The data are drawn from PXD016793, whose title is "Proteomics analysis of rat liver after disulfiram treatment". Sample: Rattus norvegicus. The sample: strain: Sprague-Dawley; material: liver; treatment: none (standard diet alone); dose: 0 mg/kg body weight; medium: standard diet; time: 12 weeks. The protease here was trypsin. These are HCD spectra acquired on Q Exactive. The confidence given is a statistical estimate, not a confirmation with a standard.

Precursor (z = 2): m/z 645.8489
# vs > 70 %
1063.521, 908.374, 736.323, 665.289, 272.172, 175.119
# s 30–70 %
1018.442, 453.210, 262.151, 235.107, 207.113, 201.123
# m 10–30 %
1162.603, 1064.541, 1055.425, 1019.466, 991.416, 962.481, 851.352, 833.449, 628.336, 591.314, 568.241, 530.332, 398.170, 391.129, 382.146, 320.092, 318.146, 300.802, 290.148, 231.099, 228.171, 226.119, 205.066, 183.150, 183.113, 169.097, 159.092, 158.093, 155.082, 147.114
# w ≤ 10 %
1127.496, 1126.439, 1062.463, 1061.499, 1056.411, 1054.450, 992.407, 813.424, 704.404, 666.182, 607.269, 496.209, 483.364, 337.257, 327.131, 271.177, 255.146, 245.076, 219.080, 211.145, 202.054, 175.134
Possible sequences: {"KVTEELLTDSR": "99%"}
Mods: none; Chemical formula: C54H95N15O21; Monoisotopic mass: 1289.6827 Da; Precursor error: +0.4 ppm; Backbone bonds with an ion: 8 of 10; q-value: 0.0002; Precursor neutral mass: 1289.683 Da; Residues the ladder does not order: L7-D9
Ion assignments: 175.119 [y1], 262.151 [y2], 591.314 [y5], 704.404 [y6], 833.449 [y7], 962.481 [y8], 1063.521 [y9], 1162.603 [y10], 228.171 [b2], 158.093 [y1-NH3], 211.145 [b2-NH3]